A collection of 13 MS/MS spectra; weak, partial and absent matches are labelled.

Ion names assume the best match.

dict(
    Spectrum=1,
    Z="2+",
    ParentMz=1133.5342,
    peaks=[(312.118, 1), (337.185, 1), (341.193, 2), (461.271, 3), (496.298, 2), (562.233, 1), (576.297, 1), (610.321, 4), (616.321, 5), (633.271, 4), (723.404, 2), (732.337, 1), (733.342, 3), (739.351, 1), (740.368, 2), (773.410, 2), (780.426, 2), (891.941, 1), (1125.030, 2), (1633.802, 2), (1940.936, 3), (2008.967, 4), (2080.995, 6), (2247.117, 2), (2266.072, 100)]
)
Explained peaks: {"461.271": "y4", "576.297": "y5", "739.351": "y6", "1633.802": "y14", "2008.967": "y17", "633.271": "b6", "732.337": "b7", "1125.030": "precursor-NH3^2+", "2266.072": "precursor"}
Likeliest peptide: ADAPMFVMGVNHEKYDNSLK
Probability: 90%
Mods: none | Mass error: -0.9 ppm | Explained intensity: 75% | Cleavages seen: 6 of 19 | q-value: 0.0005 | Neutral mass: 2265.054 Da

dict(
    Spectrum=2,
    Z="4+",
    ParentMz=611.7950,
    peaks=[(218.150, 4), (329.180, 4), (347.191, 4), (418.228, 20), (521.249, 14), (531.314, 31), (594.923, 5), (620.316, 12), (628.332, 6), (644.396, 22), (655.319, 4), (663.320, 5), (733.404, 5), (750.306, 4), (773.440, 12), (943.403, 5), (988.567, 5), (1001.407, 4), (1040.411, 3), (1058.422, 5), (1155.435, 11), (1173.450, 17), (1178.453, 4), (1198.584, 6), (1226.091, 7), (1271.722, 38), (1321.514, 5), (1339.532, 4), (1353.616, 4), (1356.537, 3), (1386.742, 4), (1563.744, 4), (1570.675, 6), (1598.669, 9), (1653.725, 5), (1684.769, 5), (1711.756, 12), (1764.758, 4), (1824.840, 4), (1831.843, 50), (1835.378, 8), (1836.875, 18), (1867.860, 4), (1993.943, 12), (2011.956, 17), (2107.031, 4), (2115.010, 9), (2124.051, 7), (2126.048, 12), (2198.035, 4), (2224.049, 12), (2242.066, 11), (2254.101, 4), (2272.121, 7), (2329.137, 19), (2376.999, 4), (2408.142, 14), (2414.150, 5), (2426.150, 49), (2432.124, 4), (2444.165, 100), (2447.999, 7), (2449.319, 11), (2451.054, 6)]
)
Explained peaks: {"521.249": "y5", "620.316": "y6", "733.404": "y7", "2242.066": "y21", "750.306": "b14^2+", "1598.669": "b15", "1711.756": "b16", "1824.840": "b17", "2224.049": "y21-H2O", "1570.675": "a15", "2444.165": "precursor"}
Likeliest peptide: AMQDAEVSKSDIGEVILVGGMTR with a potassium ion in place of a proton (+37.956 Da); the site is not settled
Probability: 40%
Neutral mass: 2443.151 Da

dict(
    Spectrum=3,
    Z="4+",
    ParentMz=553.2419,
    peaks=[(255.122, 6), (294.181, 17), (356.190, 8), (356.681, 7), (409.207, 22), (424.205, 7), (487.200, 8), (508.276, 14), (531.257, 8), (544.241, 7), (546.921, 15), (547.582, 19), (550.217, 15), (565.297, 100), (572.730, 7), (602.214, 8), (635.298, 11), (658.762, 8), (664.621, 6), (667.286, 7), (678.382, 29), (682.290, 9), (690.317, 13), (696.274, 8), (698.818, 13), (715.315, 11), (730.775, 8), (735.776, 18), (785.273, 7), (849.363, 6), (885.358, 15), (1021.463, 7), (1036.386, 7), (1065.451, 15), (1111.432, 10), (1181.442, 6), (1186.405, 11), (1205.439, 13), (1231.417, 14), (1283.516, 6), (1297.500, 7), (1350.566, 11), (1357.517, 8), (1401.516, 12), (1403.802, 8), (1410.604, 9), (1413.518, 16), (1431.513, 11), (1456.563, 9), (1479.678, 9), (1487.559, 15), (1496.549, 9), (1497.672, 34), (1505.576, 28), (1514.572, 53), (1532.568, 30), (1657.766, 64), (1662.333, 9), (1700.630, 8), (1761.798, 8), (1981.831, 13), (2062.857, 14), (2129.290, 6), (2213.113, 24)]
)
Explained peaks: {"294.181": "y2", "409.207": "y3", "508.276": "y4", "565.297": "y5", "678.382": "y6", "698.818": "y12^2+", "1497.672": "y13", "1761.798": "y15", "2062.857": "y18", "550.217": "b5", "1231.417": "b10", "1431.513": "b12", "1532.568": "b13", "690.317": "y12-NH3^2+", "1479.678": "y13-H2O", "1413.518": "b12-H2O", "1514.572": "b13-H2O"}
Likeliest peptide: FADDTYTESYISTIGVDFK + a calcium ion in place of two protons (+37.947 Da) (site open)
Probability: 90%
Neutral mass: 2208.938 Da

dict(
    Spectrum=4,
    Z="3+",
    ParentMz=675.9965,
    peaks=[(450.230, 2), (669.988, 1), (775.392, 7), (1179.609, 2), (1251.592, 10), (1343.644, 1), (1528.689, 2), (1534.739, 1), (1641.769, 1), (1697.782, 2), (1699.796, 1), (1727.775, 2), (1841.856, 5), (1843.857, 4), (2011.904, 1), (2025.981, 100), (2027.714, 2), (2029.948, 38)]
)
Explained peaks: {"450.230": "y4", "775.392": "y7", "1528.689": "y14", "1641.769": "y15", "1841.856": "y17", "1251.592": "b12", "669.988": "precursor-H2O^3+", "2025.981": "precursor"}
Likeliest peptide: AIAELGIYPAVDPLDSTSR with a calcium ion in place of two protons (+37.947 Da) (unlocalised)
Probability: 40%
Neutral mass: 2024.968 Da

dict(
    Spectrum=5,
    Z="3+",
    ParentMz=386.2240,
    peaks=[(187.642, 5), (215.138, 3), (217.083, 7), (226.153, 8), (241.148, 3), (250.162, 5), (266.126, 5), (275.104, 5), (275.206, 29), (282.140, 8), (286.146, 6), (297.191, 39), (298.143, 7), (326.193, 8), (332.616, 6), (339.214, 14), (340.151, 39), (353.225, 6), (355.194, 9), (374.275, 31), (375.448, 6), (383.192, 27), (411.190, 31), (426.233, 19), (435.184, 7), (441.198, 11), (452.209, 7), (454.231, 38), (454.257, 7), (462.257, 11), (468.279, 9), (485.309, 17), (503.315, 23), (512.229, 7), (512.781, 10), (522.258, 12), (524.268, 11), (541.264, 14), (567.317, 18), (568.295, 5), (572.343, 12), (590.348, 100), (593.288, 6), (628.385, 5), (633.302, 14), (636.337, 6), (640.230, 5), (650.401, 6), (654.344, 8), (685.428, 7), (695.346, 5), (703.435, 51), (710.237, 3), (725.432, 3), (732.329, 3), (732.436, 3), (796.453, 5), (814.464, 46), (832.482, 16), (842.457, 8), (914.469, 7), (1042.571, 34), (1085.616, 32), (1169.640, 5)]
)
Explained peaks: {"275.206": "y2", "374.275": "y3", "187.642": "y3^2+", "503.315": "y4", "590.348": "y5", "703.435": "y6", "814.464": "y7", "1085.616": "y10", "454.231": "b5", "567.317": "b6", "654.344": "b7", "485.309": "y4-H2O", "572.343": "y5-H2O", "685.428": "y6-H2O", "796.453": "y7-H2O", "636.337": "b7-H2O", "426.233": "a5", "217.083": "int SE", "383.192": "int ASLE(-h2o)", "441.198": "int E(-h2o)LSE"}
Likeliest peptide: AASLE(-h2o)LSEVKK
Probability: 75%
Could also be: AAS(-h2o)LELSEVKK (prob. 10%)
Neutral mass: 1155.650 Da

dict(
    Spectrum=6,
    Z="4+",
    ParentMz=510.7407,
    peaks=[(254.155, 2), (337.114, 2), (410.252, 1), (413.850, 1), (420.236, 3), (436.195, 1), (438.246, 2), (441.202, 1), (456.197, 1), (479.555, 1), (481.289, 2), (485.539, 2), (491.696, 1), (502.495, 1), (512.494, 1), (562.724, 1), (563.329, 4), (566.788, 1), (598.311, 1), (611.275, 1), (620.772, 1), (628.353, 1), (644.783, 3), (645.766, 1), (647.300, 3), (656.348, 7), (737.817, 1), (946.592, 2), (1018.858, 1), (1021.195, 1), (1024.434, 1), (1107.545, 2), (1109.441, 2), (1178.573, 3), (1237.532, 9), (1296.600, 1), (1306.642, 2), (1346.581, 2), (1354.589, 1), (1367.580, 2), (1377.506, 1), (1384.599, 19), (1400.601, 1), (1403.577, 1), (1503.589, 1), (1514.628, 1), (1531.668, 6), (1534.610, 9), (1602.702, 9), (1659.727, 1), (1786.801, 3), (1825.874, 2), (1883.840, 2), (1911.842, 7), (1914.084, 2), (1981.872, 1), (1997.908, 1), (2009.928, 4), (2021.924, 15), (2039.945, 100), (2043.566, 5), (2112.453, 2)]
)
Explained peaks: {"563.329": "y4", "562.724": "y8^2+", "1237.532": "y9", "1384.599": "y10", "1531.668": "y11", "1602.702": "y12", "1786.801": "y14", "1883.840": "y15", "438.246": "b4", "656.348": "b6", "1367.580": "y10-NH3", "1514.628": "y11-NH3", "420.236": "b4-H2O", "647.300": "b11-NH3^2+", "410.252": "a4", "628.353": "a6", "2039.945": "precursor"}
Likeliest peptide: RPPSAFFLFC(cam)SEYRPK, carrying a calcium ion in place of two protons (+37.947 Da) at an undetermined site
Probability: 90%
Neutral mass: 2038.934 Da

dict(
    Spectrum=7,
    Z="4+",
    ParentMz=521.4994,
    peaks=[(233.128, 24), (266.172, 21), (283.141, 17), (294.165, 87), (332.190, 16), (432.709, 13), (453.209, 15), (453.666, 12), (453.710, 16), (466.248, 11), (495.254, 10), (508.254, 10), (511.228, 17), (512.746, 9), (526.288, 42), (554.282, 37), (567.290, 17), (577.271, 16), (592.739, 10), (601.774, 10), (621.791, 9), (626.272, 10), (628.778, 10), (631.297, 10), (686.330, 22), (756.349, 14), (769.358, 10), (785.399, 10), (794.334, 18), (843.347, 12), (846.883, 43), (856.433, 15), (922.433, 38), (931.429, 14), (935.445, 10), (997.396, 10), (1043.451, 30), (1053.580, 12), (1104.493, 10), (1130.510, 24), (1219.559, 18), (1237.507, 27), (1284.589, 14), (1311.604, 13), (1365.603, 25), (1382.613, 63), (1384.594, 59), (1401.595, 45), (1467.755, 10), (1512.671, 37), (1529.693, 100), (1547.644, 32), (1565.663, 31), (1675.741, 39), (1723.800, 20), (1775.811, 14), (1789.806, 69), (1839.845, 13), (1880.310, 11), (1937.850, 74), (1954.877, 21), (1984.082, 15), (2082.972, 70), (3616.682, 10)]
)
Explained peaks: {"332.190": "y3", "495.254": "y4", "1219.559": "y10", "1382.613": "y11", "1529.693": "y12", "846.883": "y13^2+", "1789.806": "y14", "294.165": "b2", "554.282": "b4", "432.709": "b6^2+", "935.445": "b7", "1130.510": "y9-H2O", "601.774": "y10-NH3^2+", "1365.603": "y11-NH3", "1512.671": "y12-NH3", "756.349": "y12-H2O^2+", "1675.741": "y13-NH3", "266.172": "a2", "526.288": "a4", "2082.972": "precursor"}
Likeliest peptide: RHPYFYAPELLYYANK, carrying a calcium ion in place of two protons (+37.947 Da) at an undetermined site
Probability: 90%
Neutral mass: 2081.968 Da

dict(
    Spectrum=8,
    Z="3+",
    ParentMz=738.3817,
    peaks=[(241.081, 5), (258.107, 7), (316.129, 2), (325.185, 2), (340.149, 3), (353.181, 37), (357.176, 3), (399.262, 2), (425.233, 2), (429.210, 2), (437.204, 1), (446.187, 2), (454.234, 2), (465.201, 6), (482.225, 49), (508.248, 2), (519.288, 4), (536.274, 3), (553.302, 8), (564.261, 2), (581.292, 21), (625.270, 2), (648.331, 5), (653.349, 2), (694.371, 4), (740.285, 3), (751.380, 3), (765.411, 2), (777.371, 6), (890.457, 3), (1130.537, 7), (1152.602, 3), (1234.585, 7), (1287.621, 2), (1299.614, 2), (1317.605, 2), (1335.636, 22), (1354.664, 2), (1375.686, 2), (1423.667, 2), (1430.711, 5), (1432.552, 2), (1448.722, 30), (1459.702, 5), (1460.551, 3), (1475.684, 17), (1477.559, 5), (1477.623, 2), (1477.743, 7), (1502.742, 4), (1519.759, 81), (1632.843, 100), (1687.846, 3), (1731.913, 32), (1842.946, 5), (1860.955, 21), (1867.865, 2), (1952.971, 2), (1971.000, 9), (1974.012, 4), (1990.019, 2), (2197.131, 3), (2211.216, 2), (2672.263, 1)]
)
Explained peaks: {"519.288": "y4", "648.331": "y5", "777.371": "y6", "890.457": "y7", "1234.585": "y10", "1335.636": "y11", "1448.722": "y12", "1519.759": "y13", "1632.843": "y14", "1731.913": "y15", "1860.955": "y16", "353.181": "b3", "482.225": "b4", "581.292": "b5", "694.371": "b6", "765.411": "b7", "1130.537": "y9-NH3", "1430.711": "y12-H2O", "1502.742": "y13-NH3", "751.380": "y13-H2O^2+", "1842.946": "y16-H2O", "1971.000": "y17-H2O", "465.201": "b4-NH3", "564.261": "b5-NH3", "325.185": "a3", "258.107": "int QE", "357.176": "int QEV", "399.262": "int IALT", "446.187": "int TSQE"}
Likeliest peptide: E(-h2o)LQEVIALTSQELEESREK
Probability: 50%
Could also be: ELQE(-h2o)VIALTSQELEESREK (prob. 35%)
Neutral mass: 2212.123 Da

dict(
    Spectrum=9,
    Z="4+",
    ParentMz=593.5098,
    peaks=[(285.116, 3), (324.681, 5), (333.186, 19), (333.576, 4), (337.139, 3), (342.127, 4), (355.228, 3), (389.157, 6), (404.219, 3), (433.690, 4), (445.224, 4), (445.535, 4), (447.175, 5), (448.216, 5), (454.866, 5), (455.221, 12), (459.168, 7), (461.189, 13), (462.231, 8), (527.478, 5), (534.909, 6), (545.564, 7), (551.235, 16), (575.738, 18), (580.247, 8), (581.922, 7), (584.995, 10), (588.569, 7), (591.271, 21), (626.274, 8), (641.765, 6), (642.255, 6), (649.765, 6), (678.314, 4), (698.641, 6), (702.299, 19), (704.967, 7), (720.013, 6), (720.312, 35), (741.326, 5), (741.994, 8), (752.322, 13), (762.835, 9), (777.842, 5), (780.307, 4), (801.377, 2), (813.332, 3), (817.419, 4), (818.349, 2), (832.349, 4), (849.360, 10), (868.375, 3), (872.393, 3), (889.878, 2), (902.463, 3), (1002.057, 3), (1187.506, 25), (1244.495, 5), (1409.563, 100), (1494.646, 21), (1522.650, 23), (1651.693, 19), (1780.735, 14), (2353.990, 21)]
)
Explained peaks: {"333.186": "y3", "462.231": "y4", "591.271": "y5", "720.312": "y6", "849.360": "y7", "872.393": "b7", "1409.563": "b11", "1522.650": "b12", "1651.693": "b13", "1780.735": "b14", "702.299": "y6-H2O"}
Likeliest peptide: MQQNIQELEEQLEEEESAR with a potassium ion in place of a proton (+37.956 Da); the site is not settled
Probability: 40%
Neutral mass: 2370.010 Da

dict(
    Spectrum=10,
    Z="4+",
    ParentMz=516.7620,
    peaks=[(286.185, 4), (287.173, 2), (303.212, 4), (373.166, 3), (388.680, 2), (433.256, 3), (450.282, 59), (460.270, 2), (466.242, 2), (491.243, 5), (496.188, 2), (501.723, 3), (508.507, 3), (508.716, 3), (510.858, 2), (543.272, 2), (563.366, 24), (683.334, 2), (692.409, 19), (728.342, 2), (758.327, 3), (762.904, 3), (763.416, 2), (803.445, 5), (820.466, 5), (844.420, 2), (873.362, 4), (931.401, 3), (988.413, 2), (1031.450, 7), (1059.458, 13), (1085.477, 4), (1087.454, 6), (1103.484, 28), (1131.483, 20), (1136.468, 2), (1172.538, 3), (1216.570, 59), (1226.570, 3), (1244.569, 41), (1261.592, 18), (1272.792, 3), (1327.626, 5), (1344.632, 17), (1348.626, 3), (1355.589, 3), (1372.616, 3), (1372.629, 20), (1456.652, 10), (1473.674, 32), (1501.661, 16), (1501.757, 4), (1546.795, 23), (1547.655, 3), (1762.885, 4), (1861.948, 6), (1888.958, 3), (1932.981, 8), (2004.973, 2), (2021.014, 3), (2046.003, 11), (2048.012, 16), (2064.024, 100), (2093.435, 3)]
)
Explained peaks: none made
Likeliest peptide: unknown
Neutral mass: 2063.019 Da

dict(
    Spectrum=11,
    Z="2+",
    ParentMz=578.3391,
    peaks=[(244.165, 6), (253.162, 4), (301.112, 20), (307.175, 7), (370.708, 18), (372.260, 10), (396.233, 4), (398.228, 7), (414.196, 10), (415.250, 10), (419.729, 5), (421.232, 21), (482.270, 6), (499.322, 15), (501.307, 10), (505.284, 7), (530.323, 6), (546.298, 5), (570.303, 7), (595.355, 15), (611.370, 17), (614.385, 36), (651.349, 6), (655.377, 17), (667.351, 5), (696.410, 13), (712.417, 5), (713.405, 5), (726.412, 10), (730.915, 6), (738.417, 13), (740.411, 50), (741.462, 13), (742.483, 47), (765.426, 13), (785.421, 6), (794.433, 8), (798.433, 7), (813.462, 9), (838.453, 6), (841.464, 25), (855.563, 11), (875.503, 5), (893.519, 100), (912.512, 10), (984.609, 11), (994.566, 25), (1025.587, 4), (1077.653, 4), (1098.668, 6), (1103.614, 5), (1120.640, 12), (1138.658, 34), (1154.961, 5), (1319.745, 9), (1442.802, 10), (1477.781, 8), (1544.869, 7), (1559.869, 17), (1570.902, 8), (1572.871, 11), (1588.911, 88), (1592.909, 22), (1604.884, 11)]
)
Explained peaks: {"244.165": "y2", "372.260": "y3", "501.307": "y4", "614.385": "y5", "742.483": "y6", "855.563": "y7", "984.609": "y8", "301.112": "b3", "414.196": "b4", "655.377": "b6", "912.512": "b8", "505.284": "b9^2+", "499.322": "int KLEK"}
Likeliest peptide: GNEIKLEKPK
Probability: 99%
Mods: none | Mass error: -2.0 ppm | Explained intensity: 23% | Cleavages seen: 8 of 9 | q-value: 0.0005 | Neutral mass: 1154.664 Da

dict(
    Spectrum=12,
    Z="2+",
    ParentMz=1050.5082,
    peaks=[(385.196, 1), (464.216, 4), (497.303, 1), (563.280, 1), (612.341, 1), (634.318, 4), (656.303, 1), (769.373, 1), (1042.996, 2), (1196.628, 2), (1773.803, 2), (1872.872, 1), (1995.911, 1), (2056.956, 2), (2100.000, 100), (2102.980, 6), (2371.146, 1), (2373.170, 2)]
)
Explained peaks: {"464.216": "y4", "563.280": "y5", "1773.803": "y17", "1872.872": "y18", "497.303": "b6", "634.318": "b7", "2100.000": "precursor"}
Likeliest peptide: GAVVGIDLGTTNSC(cam)VAVMEGK with a sodium ion in place of a proton (+21.982 Da); the site is not settled
Probability: 40%
Neutral mass: 2099.002 Da

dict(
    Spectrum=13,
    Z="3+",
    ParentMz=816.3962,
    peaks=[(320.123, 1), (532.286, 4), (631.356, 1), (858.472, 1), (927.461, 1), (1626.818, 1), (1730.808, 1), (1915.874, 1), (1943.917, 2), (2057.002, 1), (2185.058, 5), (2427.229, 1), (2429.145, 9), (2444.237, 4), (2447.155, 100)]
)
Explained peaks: {"532.286": "y4", "631.356": "y5", "858.472": "y7", "1730.808": "y14", "1943.917": "y16", "2057.002": "y17", "2185.058": "y19", "320.123": "b3", "1915.874": "b17", "2447.155": "precursor"}
Likeliest peptide: FDGALNVDLTEFQTNLVPYPR + a potassium ion in place of a proton (+37.956 Da) (site open)
Probability: 40%
Neutral mass: 2446.167 Da

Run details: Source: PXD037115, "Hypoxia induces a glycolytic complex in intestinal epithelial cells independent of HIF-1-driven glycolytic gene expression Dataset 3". The sample derives from Homo sapiens. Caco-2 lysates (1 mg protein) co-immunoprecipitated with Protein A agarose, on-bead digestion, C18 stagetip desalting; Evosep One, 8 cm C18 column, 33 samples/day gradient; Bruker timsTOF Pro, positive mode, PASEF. Proteolytic enzyme: trypsin. These are deconvoluted peaks, so an ion of higher charge, the precursor included, can appear at its 1+ m/z.